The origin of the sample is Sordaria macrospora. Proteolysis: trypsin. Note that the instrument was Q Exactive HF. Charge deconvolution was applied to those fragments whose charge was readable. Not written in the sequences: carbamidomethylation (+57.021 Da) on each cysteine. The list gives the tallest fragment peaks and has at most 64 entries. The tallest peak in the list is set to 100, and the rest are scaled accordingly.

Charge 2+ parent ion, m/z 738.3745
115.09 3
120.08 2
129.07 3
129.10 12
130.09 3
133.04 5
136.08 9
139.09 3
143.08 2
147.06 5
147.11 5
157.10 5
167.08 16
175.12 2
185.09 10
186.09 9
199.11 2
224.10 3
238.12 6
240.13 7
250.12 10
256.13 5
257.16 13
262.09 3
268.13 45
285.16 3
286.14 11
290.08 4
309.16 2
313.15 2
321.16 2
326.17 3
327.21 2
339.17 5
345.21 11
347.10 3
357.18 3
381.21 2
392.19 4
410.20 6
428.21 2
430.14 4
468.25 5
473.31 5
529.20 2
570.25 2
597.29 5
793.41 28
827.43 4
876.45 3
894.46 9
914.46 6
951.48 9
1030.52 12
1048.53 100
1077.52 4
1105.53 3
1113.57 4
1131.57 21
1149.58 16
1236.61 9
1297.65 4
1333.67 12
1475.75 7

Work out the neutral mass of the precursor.
In daltons, 1474.734, from (m/z − 1.00728) × 2.

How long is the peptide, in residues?
The peptide is 15 residues long.

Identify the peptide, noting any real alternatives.
AAPSTPGTPVESSFK
Confidence: 99%

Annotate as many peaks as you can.
147.11 y1 | 381.21 y3 | 468.25 y4 | 597.29 y5 | 793.41 y7 | 894.46 y8 | 951.48 y9 | 1048.53 y10 | 1149.58 y11 | 1236.61 y12 | 1333.67 y13 | 143.08 b2 | 240.13 b3 | 428.21 b5 | 129.10 y1-H2O | 130.09 y1-NH3 | 876.45 y8-H2O | 1030.52 y10-H2O | 1131.57 y11-H2O | 309.16 b4-H2O | 410.20 b5-H2O | 1077.52 b12-H2O | 115.09 a2 | 1475.75 p | 157.10 internal PS-CO | 167.08 internal PS-H2O | 185.09 internal PS | 199.11 internal TP | 238.12 internal APS-H2O | 256.13 internal APS | 268.13 internal PST-H2O | 286.14 internal PST | 326.17 internal PVE | 357.18 internal APST | 120.08 imm(F)

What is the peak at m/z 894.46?
The ion y8 gives the peak at m/z 894.46; it corresponds to the last 8 residues (TPVESSFK), charge 1+.

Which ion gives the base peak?
m/z 1048.53 is due to y10, that is, the last 10 residues (PGTPVESSFK), charge 1+.